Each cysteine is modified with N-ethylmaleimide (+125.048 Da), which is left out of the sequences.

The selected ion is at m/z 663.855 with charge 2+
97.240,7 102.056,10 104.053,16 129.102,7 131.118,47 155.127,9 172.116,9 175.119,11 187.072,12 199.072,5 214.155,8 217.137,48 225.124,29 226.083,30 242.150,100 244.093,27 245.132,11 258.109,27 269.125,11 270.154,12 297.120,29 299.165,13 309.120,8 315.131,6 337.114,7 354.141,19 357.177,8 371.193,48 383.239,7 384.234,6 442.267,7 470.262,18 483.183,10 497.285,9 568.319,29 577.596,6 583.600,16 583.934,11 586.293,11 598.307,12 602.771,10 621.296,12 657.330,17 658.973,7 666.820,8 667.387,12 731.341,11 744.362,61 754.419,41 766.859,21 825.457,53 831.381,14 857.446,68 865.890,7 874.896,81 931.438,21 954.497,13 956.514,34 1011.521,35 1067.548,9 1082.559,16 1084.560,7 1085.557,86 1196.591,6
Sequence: LQEVLSADSTQK(+8)
Match probability: 0.99
Alternatives: nothing close
Bond coverage: 8 of 11; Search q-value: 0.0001; Protein: Dolichyl-diphosphooligosaccharide--protein glycosyltransferase subunit 2 (OstDelta, Q7K110); Location: 404-415; Precursor neutral mass: 1325.695 Da
Annotation: 102.056: immonium E, 155.127: y1, 214.155: a2, 225.124: b2-NH3, 242.150: b2, 357.177: internal-QEV, 371.193: b3, 384.234: y3, 442.267: a4, 470.262: b4, 586.293: y5, 598.307: y11-H2O^2, 657.330: y6, 744.362: y7, 857.446: y8, 956.514: y9, 1067.548: y10-H2O, 1085.557: y10, 1196.591: y11-NH3

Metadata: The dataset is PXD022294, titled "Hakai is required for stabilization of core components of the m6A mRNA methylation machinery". Origin (species): Drosophila melanogaster. Recorded for this sample: strain: S2R+; material: cells; silac mix: Hakai knockdown (heavy) vs lacZ control knockdown (light), forward. Cleaved with trypsin. Fragmentation by HCD; spectra measured on Q Exactive Plus.